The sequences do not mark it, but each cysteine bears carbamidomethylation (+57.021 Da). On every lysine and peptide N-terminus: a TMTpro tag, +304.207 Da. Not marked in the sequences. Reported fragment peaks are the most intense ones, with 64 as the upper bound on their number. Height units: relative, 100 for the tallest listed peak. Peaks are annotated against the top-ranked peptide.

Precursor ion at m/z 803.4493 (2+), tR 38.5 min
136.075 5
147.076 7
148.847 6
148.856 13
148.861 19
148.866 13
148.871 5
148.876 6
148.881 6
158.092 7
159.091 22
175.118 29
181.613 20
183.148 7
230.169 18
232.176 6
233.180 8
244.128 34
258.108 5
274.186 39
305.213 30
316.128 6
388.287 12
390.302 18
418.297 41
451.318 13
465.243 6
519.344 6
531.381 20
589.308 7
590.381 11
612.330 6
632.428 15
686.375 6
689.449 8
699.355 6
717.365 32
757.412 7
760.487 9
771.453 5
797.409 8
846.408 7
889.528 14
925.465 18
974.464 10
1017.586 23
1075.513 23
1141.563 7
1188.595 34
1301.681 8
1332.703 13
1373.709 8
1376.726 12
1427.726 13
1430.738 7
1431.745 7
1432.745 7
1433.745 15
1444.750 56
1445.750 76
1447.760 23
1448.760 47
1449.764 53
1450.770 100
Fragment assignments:
| m/z | ion |
|---|---|
| 158.092 | y(1)-NH3 |
| 159.091 | imm(W) |
| 175.118 | y(1) |
| 274.186 | y(2) |
| 305.213 | cleaved tag |
| 390.302 | a(1) |
| 418.297 | b(1) |
| 531.381 | b(2) |
| 589.308 | y(4) |
| 632.428 | b(3) |
| 699.355 | y(5)-H2O |
| 717.365 | y(5) |
| 760.487 | b(4) |
| 846.408 | y(6) |
| 889.528 | b(5) |
| 974.464 | y(7) |
| 1017.586 | b(6) |
| 1075.513 | y(8) |
| 1188.595 | y(9) |
| 1332.703 | b(8) |
Candidates, best first: {"LLTQEQWEVR": 0.99}
Molecular formula: C66[13C]7H117N17[15N]2O21 | Calculated monoisotopic mass: 1604.8847 Da | Intensity explained: 35% | Protein: TATA-binding protein-associated factor 172 (BTAF1, O14981) | Residues the ladder does not order: W7-E8

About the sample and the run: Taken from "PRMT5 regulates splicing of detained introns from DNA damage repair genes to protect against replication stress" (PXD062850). Species of origin: Homo sapiens. The sample: material: Merkel cell carcinoma cells. The digesting enzyme was trypsin. Instrument used: Orbitrap Eclipse. Fragmentation used: HCD.